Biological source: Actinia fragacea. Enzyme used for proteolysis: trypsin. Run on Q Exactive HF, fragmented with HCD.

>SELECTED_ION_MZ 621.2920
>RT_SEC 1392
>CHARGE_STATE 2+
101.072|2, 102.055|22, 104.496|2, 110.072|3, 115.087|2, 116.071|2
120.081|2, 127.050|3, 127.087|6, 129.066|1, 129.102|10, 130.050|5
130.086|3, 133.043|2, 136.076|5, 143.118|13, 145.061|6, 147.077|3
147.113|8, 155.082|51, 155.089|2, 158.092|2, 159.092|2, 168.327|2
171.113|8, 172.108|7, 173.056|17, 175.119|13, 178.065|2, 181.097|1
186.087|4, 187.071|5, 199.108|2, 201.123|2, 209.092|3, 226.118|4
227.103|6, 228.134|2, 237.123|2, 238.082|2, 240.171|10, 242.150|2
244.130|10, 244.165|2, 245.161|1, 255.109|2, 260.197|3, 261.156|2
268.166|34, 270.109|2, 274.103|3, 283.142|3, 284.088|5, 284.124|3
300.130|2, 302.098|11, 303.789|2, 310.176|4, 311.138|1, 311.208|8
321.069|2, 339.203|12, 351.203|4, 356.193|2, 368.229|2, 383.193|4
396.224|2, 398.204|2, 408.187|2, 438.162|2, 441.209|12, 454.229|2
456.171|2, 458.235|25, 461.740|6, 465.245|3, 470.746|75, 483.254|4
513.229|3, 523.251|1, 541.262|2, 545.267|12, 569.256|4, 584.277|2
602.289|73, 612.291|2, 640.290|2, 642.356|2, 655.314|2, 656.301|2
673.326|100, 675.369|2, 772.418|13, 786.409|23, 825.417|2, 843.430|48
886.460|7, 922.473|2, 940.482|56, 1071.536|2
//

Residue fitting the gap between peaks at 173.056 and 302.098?
Here the gap is 129.042, a match for glutamate (E) with its residue mass of 129.043.

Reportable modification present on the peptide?
None to report.

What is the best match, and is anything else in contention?
DGEPGLAGSPGER
Confidence: secure, 99%

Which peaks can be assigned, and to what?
{"175.119": "y1 +R", "458.235": "y4 +PGE", "545.267": "y5 +S", "602.289": "y6 +G", "673.326": "y7 +A", "786.409": "y8 +L", "843.430": "y9 +G", "940.482": "y10 +P", "470.746": "y10(2+)", "173.056": "b2 +DG", "302.098": "b3 +E", "456.171": "b5 +PG", "569.256": "b6 +L", "640.290": "b7 +A", "158.092": "y1-17", "441.209": "y4-17", "584.277": "y6-18", "655.314": "y7-18", "656.301": "y7-17", "825.417": "y9-18", "922.473": "y10-18", "461.740": "y10-18(2+)", "284.088": "b3-18", "438.162": "b5-18", "145.061": "a2", "274.103": "a3", "541.262": "a6", "612.291": "precursor-18(2+)", "101.072": "int. AG-28", "127.087": "int. PG-28", "129.066": "int. AG", "143.118": "int. GL-28", "155.082": "int. PG", "171.113": "int. GL", "187.071": "int. GE", "199.108": "int. EP-28", "209.092": "int. EP-18", "227.103": "int. EP", "242.150": "int. GLA", "268.166": "int. PGL", "284.124": "int. GEP", "339.203": "int. PGLA", "396.224": "int. PGLAG", "483.254": "int. PGLAGS", "102.055": "immonium E"}

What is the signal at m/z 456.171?
What appears at m/z 456.171 is b5, namely the first 5 residues (DGEPG), charge 1+.

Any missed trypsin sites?
None.

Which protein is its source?
Collagen alpha-1(II) chain-like isoform X1 (LOC116304474, A0A6P8IT22, Actinia tenebrosa), residues 55 to 67.

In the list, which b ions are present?
b2, b3, b5, b6 and b7.